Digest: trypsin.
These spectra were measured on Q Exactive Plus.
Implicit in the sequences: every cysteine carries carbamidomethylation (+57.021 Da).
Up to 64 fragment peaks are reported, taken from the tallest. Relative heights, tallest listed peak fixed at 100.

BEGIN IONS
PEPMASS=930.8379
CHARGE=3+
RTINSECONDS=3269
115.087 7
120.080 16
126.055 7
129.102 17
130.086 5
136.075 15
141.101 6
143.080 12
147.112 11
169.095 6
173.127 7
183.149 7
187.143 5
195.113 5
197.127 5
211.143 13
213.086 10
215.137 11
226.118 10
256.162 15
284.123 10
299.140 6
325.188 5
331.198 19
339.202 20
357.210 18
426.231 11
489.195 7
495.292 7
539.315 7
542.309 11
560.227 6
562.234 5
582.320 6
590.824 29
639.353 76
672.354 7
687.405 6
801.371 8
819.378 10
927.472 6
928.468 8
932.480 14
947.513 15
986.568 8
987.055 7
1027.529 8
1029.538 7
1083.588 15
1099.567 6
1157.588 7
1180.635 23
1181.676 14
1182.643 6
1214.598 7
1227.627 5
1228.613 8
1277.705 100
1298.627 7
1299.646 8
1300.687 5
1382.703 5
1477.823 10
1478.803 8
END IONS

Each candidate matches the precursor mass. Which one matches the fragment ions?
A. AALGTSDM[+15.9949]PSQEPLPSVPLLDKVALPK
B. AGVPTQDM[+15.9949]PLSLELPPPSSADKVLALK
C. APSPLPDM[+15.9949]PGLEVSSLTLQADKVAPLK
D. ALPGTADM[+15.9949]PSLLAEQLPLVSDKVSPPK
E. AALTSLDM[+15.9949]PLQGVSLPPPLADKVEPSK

Candidate E, AALTSLDM[+15.9949]PLQGVSLPPPLADKVEPSK.

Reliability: firm
Annotated peaks:
115.09 a2
129.10 y1-H2O
130.09 y1-NH3
143.08 b2
147.11 y1
183.15 int. PL-CO
187.14 int. LT-CO
195.11 int. PP
197.13 int. LT-H2O
211.14 int. PL
215.14 int. LT
256.16 b3
331.20 y3
339.20 b4-H2O
357.21 b4
426.23 b5-H2O
495.29 int. PLQGV
539.32 b6-H2O
542.31 y10++
582.32 y11-NH3++
590.82 y11++
639.35 y12++
672.35 b7
687.41 y6
801.37 b8-H2O
819.38 b8
986.57 y9
1029.54 b10
1083.59 y10
1157.59 b11
1180.64 y11
1214.60 b12
1277.71 y12
1382.70 b14-H2O
1477.82 y14